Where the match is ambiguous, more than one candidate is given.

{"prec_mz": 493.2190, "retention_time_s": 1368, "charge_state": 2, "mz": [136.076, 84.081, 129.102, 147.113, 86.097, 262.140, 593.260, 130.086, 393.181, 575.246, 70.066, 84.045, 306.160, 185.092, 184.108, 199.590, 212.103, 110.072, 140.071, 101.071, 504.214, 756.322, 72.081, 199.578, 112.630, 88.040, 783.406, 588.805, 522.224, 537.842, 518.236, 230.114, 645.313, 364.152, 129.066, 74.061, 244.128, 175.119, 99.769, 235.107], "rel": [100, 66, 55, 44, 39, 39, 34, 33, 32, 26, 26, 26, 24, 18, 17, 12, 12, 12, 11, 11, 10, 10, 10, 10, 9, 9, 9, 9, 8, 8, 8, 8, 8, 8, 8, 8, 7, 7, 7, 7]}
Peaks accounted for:
147.11 → y1
262.14 → y2
522.22 → y4
756.32 → y6
230.11 → b2
393.18 → b3
593.26 → b5
129.10 → y1-H2O
130.09 → y1-NH3
244.13 → y2-H2O
504.21 → y4-H2O
212.10 → b2-H2O
575.25 → b5-H2O
101.07 → a1
235.11 → int YA
364.15 → int YAE
74.06 → imm(T)
84.05 → imm(E-H2O)
84.08 → imm(K-NH3)
88.04 → imm(D)
136.08 → imm(Y)
Best hit: QTYAEMDK
Confidence: secure
Intensity explained: 69%
Bonds covered: 6 of 7
Measured neutral mass: 984.423 Da
Order taken from the database: Q1-T2

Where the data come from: The analysed material came from Schistosoma mansoni. Sample conditions: material: esophageal fragment; time: adult, 45 days after mouse infection. Peptides were produced with trypsin as the protease.